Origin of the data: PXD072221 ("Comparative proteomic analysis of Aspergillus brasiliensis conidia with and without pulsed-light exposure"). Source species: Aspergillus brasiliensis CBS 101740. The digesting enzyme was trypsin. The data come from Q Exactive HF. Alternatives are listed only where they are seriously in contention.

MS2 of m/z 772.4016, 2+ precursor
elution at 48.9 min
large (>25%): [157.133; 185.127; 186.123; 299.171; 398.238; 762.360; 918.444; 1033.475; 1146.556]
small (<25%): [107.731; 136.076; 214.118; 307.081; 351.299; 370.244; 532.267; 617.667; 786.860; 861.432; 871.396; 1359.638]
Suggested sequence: AINVLDGVTEQEQK
Assignment confidence: near certain
Mods: none
Formula: C65H110N18O25
Calculated mass: 1542.7890 Da
Error: -0.2 ppm
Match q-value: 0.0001
Protein match: malate dehydrogenase (ASPBRDRAFT_67945, A0A1L9UC22)
Position in protein: 291-304
Residues whose order the peaks leave open: A1-I2, T9-E10, Q11-K14
Labelled peaks:
| m/z | ion |
|---|---|
| 157.133 | a2 |
| 185.127 | b2 |
| 186.123 | internal NV-CO |
| 214.118 | internal NV |
| 299.171 | b3 |
| 370.244 | a4 |
| 398.238 | b4 |
| 532.267 | y4 |
| 762.360 | y6 |
| 861.432 | y7 |
| 918.444 | y8 |
| 1033.475 | y9 |
| 1146.556 | y10 |